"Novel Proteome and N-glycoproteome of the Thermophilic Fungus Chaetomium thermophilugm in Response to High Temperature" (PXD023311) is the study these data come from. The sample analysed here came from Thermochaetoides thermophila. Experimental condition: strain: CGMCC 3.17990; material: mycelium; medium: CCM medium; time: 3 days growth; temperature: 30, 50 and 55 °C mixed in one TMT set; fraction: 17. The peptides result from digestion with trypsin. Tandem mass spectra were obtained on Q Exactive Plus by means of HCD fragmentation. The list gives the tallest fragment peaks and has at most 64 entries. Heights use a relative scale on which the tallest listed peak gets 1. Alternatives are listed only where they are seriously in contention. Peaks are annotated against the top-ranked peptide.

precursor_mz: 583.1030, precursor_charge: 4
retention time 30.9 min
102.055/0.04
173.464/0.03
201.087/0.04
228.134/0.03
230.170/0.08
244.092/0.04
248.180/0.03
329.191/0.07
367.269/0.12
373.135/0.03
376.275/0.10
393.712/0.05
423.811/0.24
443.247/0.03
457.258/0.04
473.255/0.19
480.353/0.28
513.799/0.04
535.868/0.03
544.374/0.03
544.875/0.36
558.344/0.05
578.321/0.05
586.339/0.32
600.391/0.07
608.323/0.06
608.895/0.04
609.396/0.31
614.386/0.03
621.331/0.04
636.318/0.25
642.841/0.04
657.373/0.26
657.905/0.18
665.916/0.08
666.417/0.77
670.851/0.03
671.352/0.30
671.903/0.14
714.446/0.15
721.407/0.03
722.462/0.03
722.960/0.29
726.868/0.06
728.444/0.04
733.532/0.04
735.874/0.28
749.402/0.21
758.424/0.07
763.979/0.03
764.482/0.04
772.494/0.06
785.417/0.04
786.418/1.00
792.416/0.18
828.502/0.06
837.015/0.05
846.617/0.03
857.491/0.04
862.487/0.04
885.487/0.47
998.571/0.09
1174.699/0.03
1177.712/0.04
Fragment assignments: 376.28 y1+ +K[+229.1629], 733.53 y2+ +K[+229.1629], 367.27 y2++, 846.62 y3+ +I, 423.81 y3++, 480.35 y4++ +I, 544.88 y5++ +E, 609.40 y6++ +E, 666.42 y7++ +N, 722.96 y8++ +L, 772.49 y9++ +V, 837.02 y10++ +E, 558.34 y10+++, 473.26 b2+ +[+229.1629]-EN, 586.34 b3+ +L, 657.37 b4+ +A, 786.42 b5+ +E, 885.49 b6+ +V, 998.57 b7+ +L, 535.87 y5-H2O++, 600.39 y6-H2O++, 657.91 y7-NH3++, 714.45 y8-NH3++, 763.98 y9-NH3++, 828.50 y10-NH3++, 758.42 a5+, 857.49 a6+, 201.09 AE internal, 228.13 NL internal, 244.09 NE internal, 373.14 NEE internal, 102.06 immonium E, 230.17 cleaved tag, 764.48 y9-NH3++ isotope
Proposed sequence: [+229.1629]-ENLAEVLNEEIIK[+229.1629]K[+229.1629]
How sure: 0.99
Mods: a TMT 6/10/11-plex tag on the N-terminus, a TMT 6/10/11-plex tag on K13 and a TMT 6/10/11-plex tag on K14; Formula: C96[13C]12H184N21[15N]3O31; Explained intensity: 72%; Backbone bonds with an ion: 12 of 13; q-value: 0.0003; Protein: Tyrosine--tRNA ligase (CTHT_0045260, G0S9B8); Protein's organism: Chaetomium thermophilum; Observed mass: 2328.383 Da; Order taken from the database: E1-N2